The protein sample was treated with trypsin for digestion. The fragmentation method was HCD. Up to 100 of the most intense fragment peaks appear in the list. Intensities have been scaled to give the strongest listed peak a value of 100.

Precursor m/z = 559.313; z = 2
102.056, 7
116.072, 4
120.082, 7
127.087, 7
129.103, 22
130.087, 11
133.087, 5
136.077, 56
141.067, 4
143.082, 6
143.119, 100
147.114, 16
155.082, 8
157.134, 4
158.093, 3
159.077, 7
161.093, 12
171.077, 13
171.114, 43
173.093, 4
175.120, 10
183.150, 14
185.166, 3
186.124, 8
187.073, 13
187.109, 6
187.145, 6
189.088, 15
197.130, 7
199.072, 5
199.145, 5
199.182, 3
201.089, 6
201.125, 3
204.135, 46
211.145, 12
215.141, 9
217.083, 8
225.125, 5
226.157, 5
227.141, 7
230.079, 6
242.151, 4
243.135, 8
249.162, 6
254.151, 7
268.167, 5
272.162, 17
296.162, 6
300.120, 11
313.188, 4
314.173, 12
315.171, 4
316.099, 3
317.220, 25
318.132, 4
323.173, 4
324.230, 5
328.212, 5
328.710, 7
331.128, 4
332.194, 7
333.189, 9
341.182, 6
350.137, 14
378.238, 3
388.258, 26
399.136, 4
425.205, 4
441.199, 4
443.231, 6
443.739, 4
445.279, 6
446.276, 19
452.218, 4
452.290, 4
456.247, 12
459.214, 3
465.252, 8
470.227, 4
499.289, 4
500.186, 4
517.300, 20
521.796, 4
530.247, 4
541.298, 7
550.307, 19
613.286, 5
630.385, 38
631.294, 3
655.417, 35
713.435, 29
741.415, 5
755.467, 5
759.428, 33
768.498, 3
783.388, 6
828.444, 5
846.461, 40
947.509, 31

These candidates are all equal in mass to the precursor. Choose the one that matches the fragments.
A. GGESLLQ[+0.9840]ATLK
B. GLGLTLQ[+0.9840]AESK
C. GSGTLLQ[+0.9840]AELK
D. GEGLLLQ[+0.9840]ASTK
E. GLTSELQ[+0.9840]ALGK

E, peptide GLTSELQ[+0.9840]ALGK.

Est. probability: 99%
Marked peaks: 147.114 = y1 | 204.135 = y2 | 317.220 = y3 | 388.258 = y4 | 517.300 = y5 | 630.385 = y6 | 759.428 = y7 | 846.461 = y8 | 947.509 = y9 | 171.114 = b2 | 272.162 = b3 | 129.103 = y1-H2O | 130.087 = y1-NH3 | 186.124 = y2-H2O | 187.109 = y2-NH3 | 741.415 = y7-H2O | 828.444 = y8-H2O | 465.252 = y9-H2O++ | 521.796 = y10-H2O++ | 254.151 = b3-H2O | 341.182 = b4-H2O | 470.227 = b5-H2O | 783.388 = b8-H2O | 143.119 = a2 | 550.307 = p-H2O++ | 161.093 = internal-TS-CO | 171.077 = internal-TS-H2O | 173.093 = internal-Q[+0.9840]A-CO | 187.145 = internal-LT-CO | 189.088 = internal-TS | 197.130 = internal-LT-H2O | 199.072 = internal-SE-H2O | 201.089 = internal-Q[+0.9840]A | 215.141 = internal-LT | 217.083 = internal-SE | 225.125 = internal-EL-H2O | 242.151 = internal-ALG | 243.135 = internal-EL | 300.120 = internal-TSE-H2O | 314.173 = internal-LQ[+0.9840]A | 318.132 = internal-TSE | 459.214 = internal-SELQ[+0.9840] | 102.056 = imm(E)